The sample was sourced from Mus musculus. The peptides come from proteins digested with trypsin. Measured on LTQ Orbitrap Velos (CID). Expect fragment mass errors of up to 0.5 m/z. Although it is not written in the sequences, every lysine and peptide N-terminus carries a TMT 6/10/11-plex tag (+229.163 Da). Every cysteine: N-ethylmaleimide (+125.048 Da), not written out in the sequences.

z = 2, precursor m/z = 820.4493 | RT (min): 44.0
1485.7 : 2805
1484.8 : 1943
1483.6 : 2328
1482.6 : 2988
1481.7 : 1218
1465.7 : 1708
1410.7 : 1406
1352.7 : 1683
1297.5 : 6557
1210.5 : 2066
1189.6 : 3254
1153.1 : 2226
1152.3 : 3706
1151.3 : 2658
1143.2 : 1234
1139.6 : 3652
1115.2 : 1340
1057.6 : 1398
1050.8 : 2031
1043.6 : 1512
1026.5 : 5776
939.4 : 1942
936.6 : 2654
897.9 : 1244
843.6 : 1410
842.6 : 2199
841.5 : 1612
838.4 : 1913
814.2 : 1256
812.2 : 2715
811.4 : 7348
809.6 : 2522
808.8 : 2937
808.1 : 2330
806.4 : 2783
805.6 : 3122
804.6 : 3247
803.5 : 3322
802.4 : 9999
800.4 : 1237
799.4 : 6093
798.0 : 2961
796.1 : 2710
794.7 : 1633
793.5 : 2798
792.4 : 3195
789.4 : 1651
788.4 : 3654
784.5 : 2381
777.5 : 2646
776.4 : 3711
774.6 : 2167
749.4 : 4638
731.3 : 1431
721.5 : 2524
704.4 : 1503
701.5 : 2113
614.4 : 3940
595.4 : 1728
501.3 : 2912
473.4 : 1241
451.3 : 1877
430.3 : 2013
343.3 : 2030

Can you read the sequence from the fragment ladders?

Given a precursor m/z of 820.4493 and a charge of 2+, the neutral mass equals 1638.884 Da.

y series, C-terminal end first, starting from the mass of water plus a proton (19.018):
y ion 451.3: +432.3 = residues left unassigned
y ion 838.4: +387.1 = residues left unassigned
y ion 939.4: +101.0 = T
y ion 1026.5: +87.1 = S
y ion 1139.6: +113.1 = L/I
y ion 1210.5: +70.9 = A
y ion 1297.5: +87.0 = S
What remains between the final y ion and the whole peptide (MH+)? 342.4 = L/I with the terminal +229.16

b-ion series, N-terminus onward, starting at 1.007 (a proton):
b1 343.3: +342.3 = L/I with the terminal +229.16
b2 430.3: +87.0 = S
b3 501.3: +71.0 = A
b4 614.4: +113.1 = L/I
b5 701.5: +87.1 = S
b6 802.4: +100.9 = T
b ion 1189.6: +387.2 = residues left unassigned
b ion 1352.7: +163.1 = Y
b ion 1465.7: +113.0 = L/I
MH+ - H2O - last b ion: 156.2 = R

Result: LSALST{387.2}YLR, incomplete where a mass is shown. L is written for L/I.

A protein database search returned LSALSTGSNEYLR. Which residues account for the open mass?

GSNE accounts for the 387.2 gap (calc. 387.139).
Total: 1638.878 Da calculated, 1638.884 Da from the precursor.

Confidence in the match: 0.99
Annotated peaks: b1 (343.3), b2 (430.3), y3 (451.3), a3 (473.4), b3 (501.3), b4 (614.4), b5 (701.5), b6-H2O (784.5), b6 (802.4), b6 isotope (803.5), parent-H2O^2+ (811.4), y7 (838.4), b7-H2O (841.5), y8 (939.4), y9 (1026.5), b9-NH3 (1043.6), y10 (1139.6), b10 (1189.6), y11 (1210.5), y12 (1297.5), b11 (1352.7), b12 (1465.7)